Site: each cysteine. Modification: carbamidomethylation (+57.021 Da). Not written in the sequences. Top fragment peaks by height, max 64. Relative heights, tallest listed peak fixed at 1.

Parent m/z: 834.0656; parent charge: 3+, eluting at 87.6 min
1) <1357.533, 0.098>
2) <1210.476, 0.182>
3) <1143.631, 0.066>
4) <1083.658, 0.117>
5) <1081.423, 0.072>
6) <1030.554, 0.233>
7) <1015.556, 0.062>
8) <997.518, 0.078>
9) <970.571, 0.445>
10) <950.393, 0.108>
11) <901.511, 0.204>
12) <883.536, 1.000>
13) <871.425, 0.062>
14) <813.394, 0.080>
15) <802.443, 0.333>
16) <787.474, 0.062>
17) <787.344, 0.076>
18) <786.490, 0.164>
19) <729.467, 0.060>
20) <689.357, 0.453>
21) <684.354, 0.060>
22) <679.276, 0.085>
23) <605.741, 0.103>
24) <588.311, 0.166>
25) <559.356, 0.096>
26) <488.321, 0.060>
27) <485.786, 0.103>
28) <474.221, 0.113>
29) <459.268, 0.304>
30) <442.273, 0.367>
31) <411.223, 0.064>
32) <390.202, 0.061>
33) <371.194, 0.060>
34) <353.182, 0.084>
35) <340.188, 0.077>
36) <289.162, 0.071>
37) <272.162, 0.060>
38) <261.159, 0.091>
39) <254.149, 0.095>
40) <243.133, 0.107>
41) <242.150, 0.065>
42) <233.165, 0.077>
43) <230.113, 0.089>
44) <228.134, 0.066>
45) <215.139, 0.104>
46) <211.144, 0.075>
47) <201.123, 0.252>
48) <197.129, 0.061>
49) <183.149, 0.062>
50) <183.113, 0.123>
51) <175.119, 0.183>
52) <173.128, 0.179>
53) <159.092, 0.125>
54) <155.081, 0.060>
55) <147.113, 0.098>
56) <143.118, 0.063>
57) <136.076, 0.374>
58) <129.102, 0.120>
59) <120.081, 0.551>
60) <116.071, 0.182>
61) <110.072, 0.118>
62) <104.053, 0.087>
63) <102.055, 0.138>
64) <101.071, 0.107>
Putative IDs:
1. SRQGDENYMEFLEVLTEGLNR, 0.99
Modifications: none
Elemental formula: C106H166N30O38S
Error: +2.0 ppm
Explained intensity: 42%
Backbone bonds with an ion: 12 of 20
Protein: Solute carrier family 12 member 7 (Slc12a7, Q9WVL3)
Organism: Mus musculus
Precursor neutral mass: 2499.175 Da
Residues the ladder does not order: S1-Y8, G18-L19
Peak annotations:
1) <1357.533, 0.098> = b11+
2) <1210.476, 0.182> = b10+
3) <1143.631, 0.066> = y10+
4) <1083.658, 0.117> = n/a
5) <1081.423, 0.072> = b9+
6) <1030.554, 0.233> = y9+
7) <1015.556, 0.062> = n/a
8) <997.518, 0.078> = n/a
9) <970.571, 0.445> = n/a
10) <950.393, 0.108> = b8+
11) <901.511, 0.204> = y8+
12) <883.536, 1.000> = n/a
13) <871.425, 0.062> = n/a
14) <813.394, 0.080> = n/a
15) <802.443, 0.333> = y7+
16) <787.474, 0.062> = n/a
17) <787.344, 0.076> = n/a
18) <786.490, 0.164> = n/a
19) <729.467, 0.060> = n/a
20) <689.357, 0.453> = y6+
21) <684.354, 0.060> = n/a
22) <679.276, 0.085> = b11++
23) <605.741, 0.103> = b10++
24) <588.311, 0.166> = y5+
25) <559.356, 0.096> = n/a
26) <488.321, 0.060> = n/a
27) <485.786, 0.103> = n/a
28) <474.221, 0.113> = n/a
29) <459.268, 0.304> = y4+
30) <442.273, 0.367> = n/a
31) <411.223, 0.064> = n/a
32) <390.202, 0.061> = EFL internal
33) <371.194, 0.060> = n/a
34) <353.182, 0.084> = n/a
35) <340.188, 0.077> = n/a
36) <289.162, 0.071> = y2+
37) <272.162, 0.060> = n/a
38) <261.159, 0.091> = n/a
39) <254.149, 0.095> = n/a
40) <243.133, 0.107> = n/a
41) <242.150, 0.065> = n/a
42) <233.165, 0.077> = n/a
43) <230.113, 0.089> = n/a
44) <228.134, 0.066> = n/a
45) <215.139, 0.104> = n/a
46) <211.144, 0.075> = n/a
47) <201.123, 0.252> = n/a
48) <197.129, 0.061> = n/a
49) <183.149, 0.062> = n/a
50) <183.113, 0.123> = n/a
51) <175.119, 0.183> = y1+
52) <173.128, 0.179> = n/a
53) <159.092, 0.125> = n/a
54) <155.081, 0.060> = n/a
55) <147.113, 0.098> = n/a
56) <143.118, 0.063> = n/a
57) <136.076, 0.374> = imm. Y
58) <129.102, 0.120> = n/a
59) <120.081, 0.551> = imm. F
60) <116.071, 0.182> = n/a
61) <110.072, 0.118> = n/a
62) <104.053, 0.087> = imm. M
63) <102.055, 0.138> = imm. E
64) <101.071, 0.107> = imm. Q

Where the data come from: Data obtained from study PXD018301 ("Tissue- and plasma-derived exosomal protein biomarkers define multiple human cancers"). Species in the dataset: Homo sapiens and Mus musculus. The proteins were cleaved with trypsin. MS/MS fragmentation: HCD.